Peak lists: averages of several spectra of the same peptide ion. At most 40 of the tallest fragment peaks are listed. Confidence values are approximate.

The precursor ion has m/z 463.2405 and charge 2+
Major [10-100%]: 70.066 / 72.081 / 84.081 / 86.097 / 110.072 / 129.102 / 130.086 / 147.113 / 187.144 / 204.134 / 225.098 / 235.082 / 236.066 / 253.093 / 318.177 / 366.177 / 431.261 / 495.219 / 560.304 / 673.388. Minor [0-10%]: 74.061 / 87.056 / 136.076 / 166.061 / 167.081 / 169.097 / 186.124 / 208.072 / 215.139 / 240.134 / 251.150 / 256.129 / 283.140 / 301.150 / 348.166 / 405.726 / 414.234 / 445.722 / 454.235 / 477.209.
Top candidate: DHLELNGK
Match probability: 99%
Other candidates: none
Calculated monoisotopic mass: 924.4665 Da
Cleavages seen: 7 of 7
Protein match: Alanine--tRNA ligase (alaS, P00957)
Location: 462-469
Order taken from the database: none
Peak labels: 84.08 is imm K-NH3, 86.10 is imm L/I, 87.06 is imm N, 110.07 is imm H, 129.10 is y1-H2O, 130.09 is y1-NH3, 147.11 is y1, 186.12 is y2-H2O, 204.13 is y2, 225.10 is a2, 235.08 is b2-H2O, 251.15 is HL internal, 253.09 is b2, 301.15 is y3-NH3, 318.18 is y3, 348.17 is b3-H2O, 366.18 is b3, 405.73 is y7(2+), 414.23 is y4-NH3, 431.26 is y4, 454.24 is precursor-H2O(2+), 477.21 is b4-H2O, 495.22 is b4, 560.30 is y5, 673.39 is y6

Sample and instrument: The analysed material came from Escherichia coli. Fragmentation type: HCD.